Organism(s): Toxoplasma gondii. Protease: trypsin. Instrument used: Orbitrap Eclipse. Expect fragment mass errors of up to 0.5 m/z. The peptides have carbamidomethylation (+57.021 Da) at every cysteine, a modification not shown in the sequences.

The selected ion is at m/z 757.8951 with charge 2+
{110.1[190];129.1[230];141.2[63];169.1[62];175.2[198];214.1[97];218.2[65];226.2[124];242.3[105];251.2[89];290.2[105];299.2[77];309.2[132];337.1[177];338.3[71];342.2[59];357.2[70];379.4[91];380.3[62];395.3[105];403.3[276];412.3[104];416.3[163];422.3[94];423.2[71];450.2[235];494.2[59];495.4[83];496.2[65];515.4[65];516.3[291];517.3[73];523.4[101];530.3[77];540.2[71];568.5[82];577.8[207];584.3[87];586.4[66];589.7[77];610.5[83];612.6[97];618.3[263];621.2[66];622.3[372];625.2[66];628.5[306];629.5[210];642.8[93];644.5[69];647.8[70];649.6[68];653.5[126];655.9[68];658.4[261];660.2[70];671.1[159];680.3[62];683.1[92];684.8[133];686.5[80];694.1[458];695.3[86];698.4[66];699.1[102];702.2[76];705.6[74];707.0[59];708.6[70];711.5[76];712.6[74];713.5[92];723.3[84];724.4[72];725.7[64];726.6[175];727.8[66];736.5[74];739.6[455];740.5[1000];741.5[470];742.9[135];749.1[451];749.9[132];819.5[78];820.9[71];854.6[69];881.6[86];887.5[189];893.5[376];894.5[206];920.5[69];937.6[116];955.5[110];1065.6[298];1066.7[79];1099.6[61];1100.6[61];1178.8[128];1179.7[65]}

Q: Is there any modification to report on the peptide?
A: Modifications to report: none.

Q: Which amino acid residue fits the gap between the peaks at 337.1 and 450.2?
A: Peak-to-peak difference 113.1; matches leucine or isoleucine (L/I), residue mass 113.1.

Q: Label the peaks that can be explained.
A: y3 +RLK (416.3) | y7 (893.5) | y9 +GD (1065.6) | y10 +L (1178.8) | y11²⁺ +H (658.4) | y12²⁺ +A (694.1) | b2 +GA (129.1) | b4 +AH (337.1) | b5 +L (450.2) | b7 +GD (622.3) | b9 +HQ (887.5) | b11 +PD (1099.6) | y2-H2O (242.3) | y5-H2O (610.5) | a4 (309.2) | a5 (422.3) | y5 or b12²⁺ (628.5) | parent-H2O²⁺ (749.1) | immonium H (110.1) | y7 isotope (894.5) | y9 isotope (1066.7) | y10 isotope (1179.7)

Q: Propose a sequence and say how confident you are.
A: GAAHLGDHQPDRLK [high]

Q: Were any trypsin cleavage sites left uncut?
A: Missed after R12; count 1.

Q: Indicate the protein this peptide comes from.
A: Rhoptry neck protein RON8 (RON8, S8F1T4), residues 366 to 379.

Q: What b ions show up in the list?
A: b2, b4, b5, b7, b9 and b11.